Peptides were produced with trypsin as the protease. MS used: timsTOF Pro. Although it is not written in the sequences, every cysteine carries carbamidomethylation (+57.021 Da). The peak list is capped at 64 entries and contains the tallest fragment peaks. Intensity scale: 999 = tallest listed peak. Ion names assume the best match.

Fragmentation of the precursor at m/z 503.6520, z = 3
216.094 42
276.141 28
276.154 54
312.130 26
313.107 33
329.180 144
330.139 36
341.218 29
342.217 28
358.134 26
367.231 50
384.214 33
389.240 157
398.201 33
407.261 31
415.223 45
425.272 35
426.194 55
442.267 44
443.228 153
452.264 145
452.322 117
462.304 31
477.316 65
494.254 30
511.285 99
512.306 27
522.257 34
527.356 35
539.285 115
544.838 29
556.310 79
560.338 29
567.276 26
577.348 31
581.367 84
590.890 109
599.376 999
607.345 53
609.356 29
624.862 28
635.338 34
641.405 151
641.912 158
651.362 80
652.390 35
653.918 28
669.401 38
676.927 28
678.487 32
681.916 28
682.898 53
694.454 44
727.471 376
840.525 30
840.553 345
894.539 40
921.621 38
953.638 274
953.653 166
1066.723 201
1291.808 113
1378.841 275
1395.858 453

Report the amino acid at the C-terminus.
Lysine, K.

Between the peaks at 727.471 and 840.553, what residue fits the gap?
For a gap of 113.082, the match is leucine or isoleucine (L/I), with residue mass 113.084.

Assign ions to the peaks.
y2 276.15, int(NTN-H2O) 312.13, b3 329.18, int(NTN) 330.14, int(NLL) 341.22, y3 389.24, b4-NH3 426.19, int(TNLL) 442.27, b4 443.23, int(LIKP) 452.32, y8^2 477.32, b5-NH3 539.29, b5 556.31, y5-H2O 581.37, y10^2 590.89, y5 599.38, y11^2 641.41, y11^2+i 641.91, b6 669.40, b12^2 681.92, y6 727.47, y7 840.55, y8 953.64, y9 1066.72, y12-NH3 1378.84, y12 1395.86

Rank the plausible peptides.
INTNLLIKPLLEK
Confidence: 0.99

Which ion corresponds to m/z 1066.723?
The m/z 1066.723 peak is y9, meaning the last 9 residues (LLIKPLLEK), charge 1+.

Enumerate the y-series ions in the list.
y2, y3, y5, y6, y7, y8, y9, y10, y11 and y12.